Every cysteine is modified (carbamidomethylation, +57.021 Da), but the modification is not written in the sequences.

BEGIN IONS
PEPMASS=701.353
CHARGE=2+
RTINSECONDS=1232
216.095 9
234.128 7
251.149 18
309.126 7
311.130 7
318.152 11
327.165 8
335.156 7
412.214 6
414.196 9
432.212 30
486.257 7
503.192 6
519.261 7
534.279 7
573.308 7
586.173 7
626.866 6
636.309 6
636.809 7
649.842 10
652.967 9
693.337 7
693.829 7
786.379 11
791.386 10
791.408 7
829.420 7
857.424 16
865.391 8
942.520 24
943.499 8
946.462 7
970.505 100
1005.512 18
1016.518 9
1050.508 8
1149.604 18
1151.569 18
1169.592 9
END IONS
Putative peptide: LHTYRDAIPTQS (prob. 99%)
Modified residues: none
Elemental formula: C61H96N18O20
Calculated mass: 1400.7048 Da
Intensity explained: 52%
Bond coverage: 6 of 11
Taxon: Escherichia coli
Stretches of unproven order: L1-H2, Y4-D6, T10-S12
Fragment matches:
970.51 → b8
432.21 → y4
251.15 → b2
1151.57 → y10
857.42 → b7
786.38 → b6
216.10 → y2-H2O
414.20 → y4-H2O
1050.51 → y9
327.17 → int(PTQ)
534.28 → b9++
335.16 → y3
636.81 → y11-NH3++ isotope
636.31 → y11-NH3++

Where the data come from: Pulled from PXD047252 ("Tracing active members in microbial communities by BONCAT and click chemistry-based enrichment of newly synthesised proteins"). The study covers Saccharomyces cerevisiae and Escherichia coli str. K-12 substr. W3110. The sample: extract: newly synthesised protein eluate (amino acid-blocked streptavidin beads). Enzyme: trypsin. Data acquired on Bruker Daltonics timsTOF series.